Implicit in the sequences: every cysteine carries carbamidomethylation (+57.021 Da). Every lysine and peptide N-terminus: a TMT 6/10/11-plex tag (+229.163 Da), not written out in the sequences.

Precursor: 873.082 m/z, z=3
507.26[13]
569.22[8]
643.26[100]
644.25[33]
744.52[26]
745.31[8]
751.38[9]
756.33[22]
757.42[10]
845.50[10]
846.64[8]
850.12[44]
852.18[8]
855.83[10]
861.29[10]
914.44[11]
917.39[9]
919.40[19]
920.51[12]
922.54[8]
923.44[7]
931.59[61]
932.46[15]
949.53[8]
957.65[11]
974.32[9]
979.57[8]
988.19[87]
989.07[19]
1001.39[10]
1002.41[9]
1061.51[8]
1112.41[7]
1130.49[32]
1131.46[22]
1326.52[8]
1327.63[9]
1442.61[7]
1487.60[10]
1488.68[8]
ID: YNPM(ox)YSEPVDQEYLPEELR (99%)
Mods: oxidation on M4
Formula: C114[13C]4H174N25[15N]O39S
Theoretical neutral mass: 2616.2257 Da
Matched intensity: 76%
Backbone bonds with an ion: 9 of 18
Source protein: ATPase WRNIP1 (WRNIP1, Q96S55)
Neutral mass: 2616.224 Da
Order not fixed by the main ion series: Y1-N2, P3-M4, P8-V9, D10-E12, P15-R19
Assignments: 643.26 -> y5; 756.33 -> y6; 919.40 -> y7; 1487.60 -> y12; 744.52 -> y12^2+; 852.18 -> y14^2+; 507.26 -> b2; 751.38 -> b4; 914.44 -> b5; 1001.39 -> b6; 1130.49 -> b7; 1326.52 -> b9; 850.12 -> b12^2+; 931.59 -> b13^2+; 988.19 -> b14^2+; 1112.41 -> b7-H2O; 922.54 -> b13-H2O^2+; 644.25 -> y5 iso1; 757.42 -> y6 iso1; 920.51 -> y7 iso1; 1131.46 -> b7 iso1; 1488.68 -> y12 iso1

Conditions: The origin of the sample is Homo sapiens. Digestion was done with trypsin. For these measurements the instrument was Orbitrap Fusion and fragmentation was done by CID. Low-resolution MS/MS; allow 0.5 m/z on fragment masses.